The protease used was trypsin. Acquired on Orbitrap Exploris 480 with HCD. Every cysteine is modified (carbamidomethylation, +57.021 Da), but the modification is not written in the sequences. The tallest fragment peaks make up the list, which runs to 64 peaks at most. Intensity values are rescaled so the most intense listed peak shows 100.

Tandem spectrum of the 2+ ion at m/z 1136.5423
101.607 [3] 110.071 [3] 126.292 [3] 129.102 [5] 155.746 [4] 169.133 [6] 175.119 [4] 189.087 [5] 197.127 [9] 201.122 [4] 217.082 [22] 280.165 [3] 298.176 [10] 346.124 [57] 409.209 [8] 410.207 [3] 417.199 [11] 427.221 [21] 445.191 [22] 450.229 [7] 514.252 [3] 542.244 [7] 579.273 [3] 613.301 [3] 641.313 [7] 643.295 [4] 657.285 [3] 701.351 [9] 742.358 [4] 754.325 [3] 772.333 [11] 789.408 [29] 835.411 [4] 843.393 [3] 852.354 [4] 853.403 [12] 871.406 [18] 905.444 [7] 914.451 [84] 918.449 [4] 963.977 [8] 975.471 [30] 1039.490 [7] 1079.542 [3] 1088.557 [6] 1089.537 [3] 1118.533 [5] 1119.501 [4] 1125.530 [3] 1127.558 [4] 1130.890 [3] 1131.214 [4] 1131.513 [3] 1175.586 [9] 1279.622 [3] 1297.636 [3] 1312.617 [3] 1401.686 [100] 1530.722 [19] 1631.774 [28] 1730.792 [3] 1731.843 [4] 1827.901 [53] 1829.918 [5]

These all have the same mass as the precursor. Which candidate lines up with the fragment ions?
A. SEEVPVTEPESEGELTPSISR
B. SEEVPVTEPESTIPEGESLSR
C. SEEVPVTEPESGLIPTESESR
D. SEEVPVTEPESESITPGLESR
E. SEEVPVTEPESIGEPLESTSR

The answer is E. The counts of b and y ions that match are 17 for A, 17 for B, 18 for C, 17 for D and 22 for E.

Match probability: 99%
Peak annotations:
| m/z | ion |
|---|---|
| 1401.69 | y(13)+ |
| 914.45 | y(17)++ |
| 346.12 | b(3)+ |
| 1827.90 | y(17)+ |
| 975.47 | y(9)+ |
| 789.41 | y(7)+ |
| 1631.77 | y(15)+ |
| 217.08 | b(2)+ |
| 445.19 | b(4)+ |
| 427.22 | int(PVTE) |
| 1530.72 | y(14)+ |
| 871.41 | b(8)+ |
| 853.40 | b(8)-H2O+ |
| 417.20 | a(4)+ |
| 298.18 | int(PVT) |
| 1175.59 | y(11)+ |
| 701.35 | y(13)++ |
| 197.13 | int(VP) |
| 963.98 | y(18)++ |
| 905.44 | y(17)-H2O++ |
| 450.23 | y(4)+ |
| 542.24 | b(5)+ |
| 641.31 | b(6)+ |
| 1088.56 | y(10)+ |
| 169.13 | int(VP-CO) |
| 189.09 | a(2)+ |
| 175.12 | y(1)+ |
| 742.36 | b(7)+ |
| 918.45 | y(8)+ |
| 201.12 | int(VT) |
| 579.27 | y(5)+ |
| 280.17 | int(PVT-H2O) |
| 514.25 | a(5)+ |